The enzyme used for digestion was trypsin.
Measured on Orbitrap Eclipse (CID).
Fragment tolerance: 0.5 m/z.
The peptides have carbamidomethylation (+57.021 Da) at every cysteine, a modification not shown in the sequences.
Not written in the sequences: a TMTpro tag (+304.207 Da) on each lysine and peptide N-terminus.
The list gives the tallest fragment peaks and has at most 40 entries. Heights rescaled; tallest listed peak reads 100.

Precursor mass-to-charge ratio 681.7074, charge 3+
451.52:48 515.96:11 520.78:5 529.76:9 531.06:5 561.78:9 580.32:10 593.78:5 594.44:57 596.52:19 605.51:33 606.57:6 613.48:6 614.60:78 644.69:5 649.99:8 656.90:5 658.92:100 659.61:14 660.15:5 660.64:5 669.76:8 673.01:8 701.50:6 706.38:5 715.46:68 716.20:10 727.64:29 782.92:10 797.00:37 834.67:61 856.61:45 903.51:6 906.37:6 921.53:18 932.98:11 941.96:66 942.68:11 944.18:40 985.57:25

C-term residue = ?
That is lysine (K).

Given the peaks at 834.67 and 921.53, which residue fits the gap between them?
Observed difference: 86.86. Matching residue: serine (S). Residue mass: 87.03.

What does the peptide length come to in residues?
Residues: 12.

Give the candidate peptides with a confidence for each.
GLMLDSHEELYK (confidence 99%)

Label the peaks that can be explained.
451.52: y1
614.60: y2
727.64: y3
856.61: y4
985.57: y5
605.51: y7²⁺
834.67: b5
921.53: b6
529.76: b7²⁺
594.44: b8²⁺
658.92: b9²⁺
715.46: b10²⁺
797.00: b11²⁺
701.50: b4-H2O
649.99: b9-H2O²⁺
561.78: y11³⁺ or y6²⁺
596.52: y2-H2O or y7-H2O²⁺